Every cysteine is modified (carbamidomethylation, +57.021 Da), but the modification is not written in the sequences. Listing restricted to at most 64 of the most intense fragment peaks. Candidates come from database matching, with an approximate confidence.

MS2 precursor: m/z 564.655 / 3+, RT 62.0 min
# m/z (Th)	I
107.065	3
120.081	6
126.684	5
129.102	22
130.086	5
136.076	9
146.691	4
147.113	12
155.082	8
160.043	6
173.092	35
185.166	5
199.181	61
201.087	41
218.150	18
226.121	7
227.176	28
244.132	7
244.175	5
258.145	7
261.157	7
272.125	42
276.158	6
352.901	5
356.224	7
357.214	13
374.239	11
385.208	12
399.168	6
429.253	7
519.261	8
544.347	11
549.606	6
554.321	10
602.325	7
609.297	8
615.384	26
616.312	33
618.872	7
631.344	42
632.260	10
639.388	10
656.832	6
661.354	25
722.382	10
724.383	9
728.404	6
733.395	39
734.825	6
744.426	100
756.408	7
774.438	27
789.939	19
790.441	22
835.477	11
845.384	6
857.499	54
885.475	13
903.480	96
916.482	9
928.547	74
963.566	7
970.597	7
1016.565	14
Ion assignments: 147.113: y1+, 218.150: y2+, 519.261: y4+, 616.312: y5+, 857.499: y7+, 429.253: y7++, 554.321: y9++, 733.395: y12++, 789.939: y13++, 227.176: b2+, 722.382: b6+, 835.477: b7+, 129.102: y1-H2O+, 130.086: y1-NH3+, 724.383: y12-H2O++, 199.181: a2+, 399.168: PWD internal, 790.441: y13++ isotope
Candidate peptides: {"LLDDKHLLKPWDAK": "very strong, 99%"}
From protein: CREB-regulated transcription coactivator 2 (CRTC2, Q53ET0)
Order not fixed by the main ion series: D3-K5, L8-K9, W11-D12

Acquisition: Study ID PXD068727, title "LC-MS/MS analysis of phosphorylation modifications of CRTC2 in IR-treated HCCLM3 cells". Origin (species): Homo sapiens. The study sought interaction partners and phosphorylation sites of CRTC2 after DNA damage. CRTC2 pull-down with Dynabeads from irradiated cells; reduction, alkylation, overnight trypsin digestion; EASY-nLC 1200 C18 nano-LC, 130 min gradient; Orbitrap Eclipse, data-dependent acquisition, MS1 60,000 and MS2 15,000 resolution. Conditions of this sample: strain: HCCLM3; material: cells; treatment: ionizing irradiation; extract: CRTC2 pull-down, tryptic digest. The protease used was trypsin. How were the spectra acquired? On Orbitrap Eclipse, using HCD.